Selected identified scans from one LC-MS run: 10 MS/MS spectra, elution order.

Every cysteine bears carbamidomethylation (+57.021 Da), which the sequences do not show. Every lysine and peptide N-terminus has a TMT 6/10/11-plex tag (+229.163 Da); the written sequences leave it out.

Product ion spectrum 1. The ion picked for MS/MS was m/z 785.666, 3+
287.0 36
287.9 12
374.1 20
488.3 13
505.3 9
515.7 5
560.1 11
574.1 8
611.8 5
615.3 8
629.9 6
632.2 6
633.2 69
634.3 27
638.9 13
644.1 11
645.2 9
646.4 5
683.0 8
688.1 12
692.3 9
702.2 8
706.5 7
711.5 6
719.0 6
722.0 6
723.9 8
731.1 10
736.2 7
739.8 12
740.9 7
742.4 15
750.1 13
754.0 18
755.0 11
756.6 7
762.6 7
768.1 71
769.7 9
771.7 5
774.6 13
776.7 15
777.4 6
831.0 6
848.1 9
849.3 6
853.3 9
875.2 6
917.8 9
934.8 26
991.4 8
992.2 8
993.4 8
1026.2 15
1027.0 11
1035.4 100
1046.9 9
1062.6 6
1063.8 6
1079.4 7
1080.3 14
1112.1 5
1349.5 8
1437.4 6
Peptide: TSSQPGSGDTESGSCEANSPGN
Match confidence: fairly high, 90%
Modified residues: only the fixed ones
Calculated monoisotopic mass: 2353.9767 Da
Intensity explained: 43%
From protein: Isoform 2 of Diacylglycerol kinase eta (DGKH, Q86XP1-2)
Organism: Homo sapiens
Labelled peaks:
* 287.0 = y3
* 374.1 = y4
* 488.3 = y5
* 505.3 = b3
* 615.3 = b4-18
* 629.9 = b11-18^2
* 633.2 = b4
* 634.3 = b4 iso1
* 638.9 = b11^2
* 688.1 = y7
* 848.1 = y8
* 934.8 = b17^2
* 991.4 = b18^2
* 1035.4 = b19^2
* 1079.4 = y11
* 1112.1 = b21^2

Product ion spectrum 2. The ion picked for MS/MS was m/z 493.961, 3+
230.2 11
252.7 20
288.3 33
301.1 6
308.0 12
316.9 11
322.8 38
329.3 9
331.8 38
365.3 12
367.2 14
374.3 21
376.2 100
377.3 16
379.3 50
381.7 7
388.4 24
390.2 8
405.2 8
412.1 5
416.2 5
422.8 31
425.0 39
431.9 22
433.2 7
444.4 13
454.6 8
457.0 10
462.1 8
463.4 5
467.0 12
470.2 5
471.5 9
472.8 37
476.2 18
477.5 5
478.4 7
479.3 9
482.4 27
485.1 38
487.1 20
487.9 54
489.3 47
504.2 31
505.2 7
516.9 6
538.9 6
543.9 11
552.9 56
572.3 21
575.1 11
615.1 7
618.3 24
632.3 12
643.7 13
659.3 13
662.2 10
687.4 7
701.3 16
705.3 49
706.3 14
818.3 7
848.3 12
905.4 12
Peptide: HHASISELK
Match confidence: high, 99%
Modified residues: only the fixed ones
Calculated monoisotopic mass: 1478.8611 Da
Intensity explained: 61%
From protein: Protein 4.1 (EPB41, P11171)
Organism: Homo sapiens
Labelled peaks:
* 252.7 = b2^2
* 288.3 = b3^2 or b6^3
* 322.8 = b4-18^2
* 331.8 = b4^2
* 367.2 = b1
* 376.2 = y1
* 377.3 = y1 iso1
* 379.3 = b5-18^2
* 388.4 = b5^2
* 422.8 = b6-18^2
* 431.9 = b6^2
* 476.2 = a2
* 487.9 = p-18^3
* 489.3 = y2
* 504.2 = b2
* 505.2 = b2 iso1
* 543.9 = b8-18^2
* 552.9 = b8^2
* 575.1 = b3
* 618.3 = y3
* 662.2 = b4
* 687.4 = y4-18
* 705.3 = y4
* 706.3 = y4 iso1
* 818.3 = y5
* 905.4 = y6

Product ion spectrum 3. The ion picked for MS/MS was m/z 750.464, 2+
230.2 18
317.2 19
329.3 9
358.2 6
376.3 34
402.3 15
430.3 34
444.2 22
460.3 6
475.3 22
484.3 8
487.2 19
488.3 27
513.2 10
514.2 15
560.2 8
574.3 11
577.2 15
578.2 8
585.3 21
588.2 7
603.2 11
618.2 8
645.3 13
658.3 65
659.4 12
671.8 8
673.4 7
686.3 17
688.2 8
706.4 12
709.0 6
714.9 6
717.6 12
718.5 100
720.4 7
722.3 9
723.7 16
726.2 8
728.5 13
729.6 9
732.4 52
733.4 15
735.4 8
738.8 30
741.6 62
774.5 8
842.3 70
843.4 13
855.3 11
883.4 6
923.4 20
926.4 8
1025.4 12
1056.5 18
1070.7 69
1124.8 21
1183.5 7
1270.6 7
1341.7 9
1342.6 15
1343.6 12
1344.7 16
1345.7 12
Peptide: SLPAQEAVVK
Match confidence: high, 99%
Modified residues: only the fixed ones
Calculated monoisotopic mass: 1498.9125 Da
Intensity explained: 24%
From protein: Copper-transporting ATPase 2 (ATP7B, P35670)
Organism: Homo sapiens
Labelled peaks:
* 317.2 = b1
* 358.2 = y1-18
* 376.3 = y1
* 402.3 = a2
* 430.3 = b2
* 475.3 = y2
* 487.2 = y7^2
* 741.6 = p-18^2
* 774.5 = y5
* 1070.7 = y8

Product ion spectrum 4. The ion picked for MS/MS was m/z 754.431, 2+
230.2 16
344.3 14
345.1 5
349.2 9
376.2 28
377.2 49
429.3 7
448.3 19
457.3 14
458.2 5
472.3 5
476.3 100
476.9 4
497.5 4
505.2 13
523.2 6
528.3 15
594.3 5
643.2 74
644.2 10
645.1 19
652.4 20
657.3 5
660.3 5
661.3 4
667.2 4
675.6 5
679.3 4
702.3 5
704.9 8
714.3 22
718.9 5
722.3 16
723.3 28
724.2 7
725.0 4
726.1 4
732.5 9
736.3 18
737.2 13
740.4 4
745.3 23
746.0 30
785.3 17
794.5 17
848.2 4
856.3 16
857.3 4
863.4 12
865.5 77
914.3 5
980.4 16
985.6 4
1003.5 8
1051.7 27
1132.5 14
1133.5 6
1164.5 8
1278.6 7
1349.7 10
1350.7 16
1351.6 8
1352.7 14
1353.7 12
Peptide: NLADAAAFEK
Match confidence: high, 99%
Modified residues: only the fixed ones
Calculated monoisotopic mass: 1506.8448 Da
Intensity explained: 51%
From protein: Adhesion G protein-coupled receptor L1 (ADGRL1, O94910)
Organism: Homo sapiens
Labelled peaks:
* 344.3 = b1
* 376.2 = y1
* 429.3 = a2
* 457.3 = b2
* 458.2 = b2 iso1
* 505.2 = y2
* 528.3 = b3
* 643.2 = b4
* 644.2 = b4 iso1
* 652.4 = y3
* 714.3 = b5
* 723.3 = y4
* 724.2 = y4 iso1
* 745.3 = p-18^2
* 785.3 = b6
* 794.5 = y5
* 856.3 = b7
* 857.3 = b7 iso1
* 865.5 = y6
* 980.4 = y7
* 985.6 = b8-18
* 1003.5 = b8
* 1051.7 = y8
* 1132.5 = b9
* 1133.5 = b9 iso1
* 1164.5 = y9

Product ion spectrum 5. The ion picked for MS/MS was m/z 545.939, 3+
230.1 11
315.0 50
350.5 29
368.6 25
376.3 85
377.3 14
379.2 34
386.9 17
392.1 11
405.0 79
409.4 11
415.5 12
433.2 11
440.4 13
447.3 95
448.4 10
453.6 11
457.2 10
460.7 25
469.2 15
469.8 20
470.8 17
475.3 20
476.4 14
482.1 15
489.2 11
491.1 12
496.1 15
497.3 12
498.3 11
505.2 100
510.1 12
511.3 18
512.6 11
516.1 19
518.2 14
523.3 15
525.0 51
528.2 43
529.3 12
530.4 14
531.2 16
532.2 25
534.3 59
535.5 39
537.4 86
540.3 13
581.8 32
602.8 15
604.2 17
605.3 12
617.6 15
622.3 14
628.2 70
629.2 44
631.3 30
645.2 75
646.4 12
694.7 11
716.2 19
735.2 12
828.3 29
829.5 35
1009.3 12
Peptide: FNLMSDAPGDSPR
Match confidence: fairly high, 90%
Modified residues: only the fixed ones
Calculated monoisotopic mass: 1634.7925 Da
Intensity explained: 21%
From protein: Protocadherin-1 (PCDH1, Q08174)
Organism: Homo sapiens
Labelled peaks:
* 315.0 = y6^2
* 350.5 = y7^2
* 457.2 = y4-17
* 469.2 = b6^2
* 491.1 = b2
* 505.2 = b7^2
* 531.2 = y5
* 540.3 = p-18^3
* 581.8 = b9^2
* 604.2 = b3
* 628.2 = y6

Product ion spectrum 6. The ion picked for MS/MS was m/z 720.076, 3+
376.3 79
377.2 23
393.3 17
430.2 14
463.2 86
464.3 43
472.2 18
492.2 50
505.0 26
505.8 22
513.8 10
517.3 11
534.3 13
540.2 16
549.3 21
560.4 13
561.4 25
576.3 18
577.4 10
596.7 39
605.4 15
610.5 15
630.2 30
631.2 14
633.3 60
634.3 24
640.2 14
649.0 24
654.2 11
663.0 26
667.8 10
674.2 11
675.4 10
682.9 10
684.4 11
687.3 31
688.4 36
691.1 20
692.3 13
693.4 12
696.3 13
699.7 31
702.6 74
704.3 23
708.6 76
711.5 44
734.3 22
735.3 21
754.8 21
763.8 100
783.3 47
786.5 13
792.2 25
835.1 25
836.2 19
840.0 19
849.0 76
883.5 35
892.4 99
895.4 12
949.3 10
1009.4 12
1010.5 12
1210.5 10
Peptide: EASLGPPGASLSQTGLSK
Match confidence: high, 99%
Modified residues: only the fixed ones
Calculated monoisotopic mass: 2157.2047 Da
Intensity explained: 42%
From protein: Semaphorin-6A (SEMA6A, Q9H2E6)
Organism: Homo sapiens
Labelled peaks:
* 376.3 = y1
* 377.2 = y1 iso1
* 430.2 = b2
* 463.2 = y2
* 517.3 = b3
* 576.3 = y3
* 605.4 = b11^2
* 630.2 = b4
* 631.2 = b4 iso1
* 633.3 = y4
* 634.3 = y4 iso1
* 649.0 = b12^2
* 687.3 = b5
* 734.3 = y5
* 763.8 = b14^2
* 849.0 = b16^2
* 892.4 = b17^2
* 949.3 = y7
* 1009.4 = b9

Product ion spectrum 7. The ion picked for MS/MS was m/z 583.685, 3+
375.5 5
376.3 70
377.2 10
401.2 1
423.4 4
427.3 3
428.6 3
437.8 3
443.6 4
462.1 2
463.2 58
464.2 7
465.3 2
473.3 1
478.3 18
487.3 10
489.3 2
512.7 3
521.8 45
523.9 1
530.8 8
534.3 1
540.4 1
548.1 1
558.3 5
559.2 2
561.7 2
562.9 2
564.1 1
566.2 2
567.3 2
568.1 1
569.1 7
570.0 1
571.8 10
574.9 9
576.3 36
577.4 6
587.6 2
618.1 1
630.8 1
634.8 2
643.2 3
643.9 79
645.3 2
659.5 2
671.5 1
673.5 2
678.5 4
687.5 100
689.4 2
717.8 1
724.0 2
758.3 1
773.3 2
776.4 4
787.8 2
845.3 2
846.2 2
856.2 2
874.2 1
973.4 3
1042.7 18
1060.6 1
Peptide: EVSVETVSILSK
Match confidence: high, 99%
Modified residues: only the fixed ones
Calculated monoisotopic mass: 1748.0337 Da
Intensity explained: 79%
From protein: A-kinase anchor protein 12 (AKAP12, Q02952)
Organism: Homo sapiens
Labelled peaks:
* 376.3 = y1
* 377.2 = y1 iso1
* 437.8 = b6^2
* 463.2 = y2
* 464.2 = y2 iso1
* 478.3 = b7-18^2
* 487.3 = b7^2
* 521.8 = b8-18^2
* 530.8 = b8^2
* 558.3 = y3-18
* 559.2 = y3-18 iso1
* 576.3 = y3
* 577.4 = y3 iso1
* 643.9 = b10^2
* 687.5 = b11^2
* 689.4 = y4
* 773.3 = b5
* 776.4 = y5
* 973.4 = b7

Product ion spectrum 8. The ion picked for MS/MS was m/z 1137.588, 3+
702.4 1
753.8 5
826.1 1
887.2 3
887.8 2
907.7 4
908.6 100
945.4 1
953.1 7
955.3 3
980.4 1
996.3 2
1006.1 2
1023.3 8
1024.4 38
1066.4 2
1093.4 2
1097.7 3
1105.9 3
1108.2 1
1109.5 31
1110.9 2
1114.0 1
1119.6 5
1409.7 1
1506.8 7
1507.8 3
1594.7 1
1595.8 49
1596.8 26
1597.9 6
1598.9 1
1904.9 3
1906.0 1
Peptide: VSGDYGHPVYIVQEMPPQSPANIYYK
Match confidence: fairly high, 90%
Modified residues: only the fixed ones
Calculated monoisotopic mass: 3409.7422 Da
Intensity explained: 21%
Labelled peaks:
* 702.4 = y3
* 753.8 = y11^2
* 953.1 = b15^2
* 1024.4 = b8-18
* 1097.7 = y7
* 1506.8 = y11
* 1507.8 = y11 iso1
* 1904.9 = b15
* 1906.0 = b15 iso1

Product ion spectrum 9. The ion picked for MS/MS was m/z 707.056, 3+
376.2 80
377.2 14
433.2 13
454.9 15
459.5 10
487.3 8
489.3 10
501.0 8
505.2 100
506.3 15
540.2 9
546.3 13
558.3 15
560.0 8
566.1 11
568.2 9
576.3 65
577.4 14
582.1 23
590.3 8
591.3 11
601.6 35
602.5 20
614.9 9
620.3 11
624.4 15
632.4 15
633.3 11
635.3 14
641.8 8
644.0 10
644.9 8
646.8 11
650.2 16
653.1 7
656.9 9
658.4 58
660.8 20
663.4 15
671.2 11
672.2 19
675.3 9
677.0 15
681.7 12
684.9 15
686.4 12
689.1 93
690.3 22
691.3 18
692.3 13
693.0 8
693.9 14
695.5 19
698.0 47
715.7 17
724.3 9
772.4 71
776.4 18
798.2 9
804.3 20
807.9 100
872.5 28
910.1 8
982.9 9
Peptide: WVEDIQMAIDLAEK
Match confidence: high, 99%
Modified residues: only the fixed ones
Calculated monoisotopic mass: 2118.1437 Da
Intensity explained: 54%
From protein: FERM, ARHGEF and pleckstrin domain-containing protein 1 (FARP1, Q9Y4F1)
Organism: Homo sapiens
Labelled peaks:
* 376.2 = y1
* 377.2 = y1 iso1
* 487.3 = a2 or y2-18
* 505.2 = y2
* 506.3 = y2 iso1
* 566.1 = b7^2
* 576.3 = y3
* 577.4 = y3 iso1
* 601.6 = b8^2
* 624.4 = y9^2
* 658.4 = b9^2
* 689.1 = y4
* 715.7 = b10^2
* 772.4 = b11^2
* 804.3 = y5
* 807.9 = b12^2
* 872.5 = b13^2 or b5

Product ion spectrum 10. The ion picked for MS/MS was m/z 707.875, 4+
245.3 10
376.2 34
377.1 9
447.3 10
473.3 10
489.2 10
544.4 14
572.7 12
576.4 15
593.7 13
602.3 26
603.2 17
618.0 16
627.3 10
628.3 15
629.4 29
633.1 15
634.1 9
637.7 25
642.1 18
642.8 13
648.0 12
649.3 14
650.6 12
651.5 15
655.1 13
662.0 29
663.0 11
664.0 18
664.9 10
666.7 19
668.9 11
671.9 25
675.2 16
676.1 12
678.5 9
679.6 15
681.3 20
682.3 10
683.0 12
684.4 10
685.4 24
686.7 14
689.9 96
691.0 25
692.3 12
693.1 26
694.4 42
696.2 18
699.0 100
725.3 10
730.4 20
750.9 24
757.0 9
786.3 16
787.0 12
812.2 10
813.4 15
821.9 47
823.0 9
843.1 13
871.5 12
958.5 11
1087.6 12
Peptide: GSLDQLDEVAALIAATVHDVDHPGR
Match confidence: fairly high, 90%
Modified residues: only the fixed ones
Calculated monoisotopic mass: 2827.4667 Da
Intensity explained: 18%
From protein: High affinity cAMP-specific and IBMX-insensitive 3',5'-cyclic phosphodiesterase 8B (PDE8B, O95263)
Organism: Homo sapiens
Labelled peaks:
* 602.3 = b4
* 694.4 = y13^2
* 730.4 = b5
* 750.9 = y14^2
* 786.3 = y15^2
* 821.9 = y16^2
* 871.5 = y17^2
* 958.5 = b7
* 1087.6 = b8

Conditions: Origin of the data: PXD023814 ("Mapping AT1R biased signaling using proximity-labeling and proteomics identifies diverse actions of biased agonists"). Biological source: Homo sapiens. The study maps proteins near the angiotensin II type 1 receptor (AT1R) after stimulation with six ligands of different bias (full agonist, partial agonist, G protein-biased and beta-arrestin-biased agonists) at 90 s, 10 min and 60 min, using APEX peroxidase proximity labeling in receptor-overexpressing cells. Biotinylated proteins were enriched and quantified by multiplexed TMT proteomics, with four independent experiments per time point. Recorded for this sample: material: cells (streptavidin-enriched proximity-labeled proteins); genotype: doxycycline-inducible AT1R-APEX overexpression; extract: biotin-streptavidin enrichment; method: TMT multiplexed labeling, Orbitrap. The protein sample was treated with trypsin for digestion. Frag. method: CID. Expect fragment mass errors of up to 0.5 m/z.